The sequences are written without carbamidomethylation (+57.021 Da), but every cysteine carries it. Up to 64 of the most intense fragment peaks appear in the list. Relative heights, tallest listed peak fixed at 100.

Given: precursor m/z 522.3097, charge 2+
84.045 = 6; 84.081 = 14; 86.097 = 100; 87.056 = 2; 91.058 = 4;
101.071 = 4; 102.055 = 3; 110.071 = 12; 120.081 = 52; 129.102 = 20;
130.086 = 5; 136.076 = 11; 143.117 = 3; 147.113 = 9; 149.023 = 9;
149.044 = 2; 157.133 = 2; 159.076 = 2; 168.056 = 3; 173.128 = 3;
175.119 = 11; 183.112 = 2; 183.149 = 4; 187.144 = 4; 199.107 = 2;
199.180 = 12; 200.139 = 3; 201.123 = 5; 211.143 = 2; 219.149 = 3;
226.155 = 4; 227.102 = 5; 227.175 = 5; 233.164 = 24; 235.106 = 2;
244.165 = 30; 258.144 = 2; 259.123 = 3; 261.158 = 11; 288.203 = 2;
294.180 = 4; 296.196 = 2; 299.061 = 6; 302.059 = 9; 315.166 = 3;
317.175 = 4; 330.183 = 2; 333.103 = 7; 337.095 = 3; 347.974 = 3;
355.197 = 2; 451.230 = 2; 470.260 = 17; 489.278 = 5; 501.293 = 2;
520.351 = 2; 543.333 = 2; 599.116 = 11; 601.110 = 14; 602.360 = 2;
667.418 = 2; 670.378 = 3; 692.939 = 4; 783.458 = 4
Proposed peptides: {"LFLSIPEPK": 0.99}
Calculated mass: 1042.6063 Da | Intensity explained: 64% | Backbone bonds with an ion: 5 of 8 | Protein: Protein phosphatase methylesterase 1 (A0A3Q0KVG9) | Residues: 383-391 | Measured neutral mass: 1042.605 Da | Stretches of unproven order: L1-F2, S4-I5, P6-E7
Ion assignments:
86.097	imm(L/I)
120.081	imm(F)
244.165	y2
233.164	a2
129.102	y1-18
470.260	y4
84.081	imm(K-17)
261.158	b2
147.113	y1
84.045	imm(E-18)
130.086	y1-17
201.123	internal-LS
227.102	internal-PE
783.458	y7
183.149	internal-IP-28
226.155	y2-18
670.378	y6
173.128	internal-LS-28
102.055	imm(E)
211.143	internal-IP
199.107	internal-PE-28
183.112	internal-LS-18
355.197	y3-18

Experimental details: This one is from Schistosoma mansoni. Recorded for this sample: material: male posterior third (back end); time: adult, 45 days after mouse infection; sex: male. Protein digestion was performed with trypsin.